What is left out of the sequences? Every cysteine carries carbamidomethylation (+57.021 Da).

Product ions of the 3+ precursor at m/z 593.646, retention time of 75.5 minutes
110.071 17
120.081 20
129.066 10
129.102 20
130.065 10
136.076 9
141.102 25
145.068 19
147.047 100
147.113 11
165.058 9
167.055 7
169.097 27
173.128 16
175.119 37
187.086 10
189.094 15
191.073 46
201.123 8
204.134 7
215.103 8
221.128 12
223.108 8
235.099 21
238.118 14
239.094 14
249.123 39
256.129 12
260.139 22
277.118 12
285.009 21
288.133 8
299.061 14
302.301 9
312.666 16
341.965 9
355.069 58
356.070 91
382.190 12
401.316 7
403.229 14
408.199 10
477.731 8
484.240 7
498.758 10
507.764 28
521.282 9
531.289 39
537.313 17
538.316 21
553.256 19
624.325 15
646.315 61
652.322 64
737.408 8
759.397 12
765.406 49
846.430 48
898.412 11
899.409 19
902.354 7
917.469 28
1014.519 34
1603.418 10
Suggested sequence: MIHNGVLPASLDQIDR [99%]
Elemental formula: C76H127N23O24S; Theoretical neutral mass: 1777.9145 Da; Bonds covered: 11 of 15; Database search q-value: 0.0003; From protein: Eukaryotic translation initiation factor 3 subunit C (NIP1, A0A0F7SM04); Location: 791-806; Observed mass: 1777.916 Da
Marked peaks: 652.322 -> b6; 646.315 -> y5; 765.406 -> b7; 846.430 -> y7; 531.289 -> y4; 175.119 -> y1; 1014.519 -> y9; 507.764 -> y9++; 917.469 -> y8; 553.256 -> b5; 110.071 -> H immonium; 624.325 -> a6; 238.118 -> PAS-H2O internal; 403.229 -> y3; 759.397 -> y6; 256.129 -> PAS internal; 382.190 -> b3; 408.199 -> HNGV internal; 498.758 -> y9-H2O++; 737.408 -> a7; 484.240 -> PASLD internal

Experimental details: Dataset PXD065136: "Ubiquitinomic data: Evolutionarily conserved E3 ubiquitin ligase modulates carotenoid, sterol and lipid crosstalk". Sample: Phaffia rhodozyma. Experimental condition: strain: CBS 6938; material: cells; time: 12 h culture; extract: K-ε-GG ubiquitin remnant peptide enrichment. Peptides were generated by digestion with trypsin. Spectra were recorded on Q Exactive HF-X using HCD fragmentation.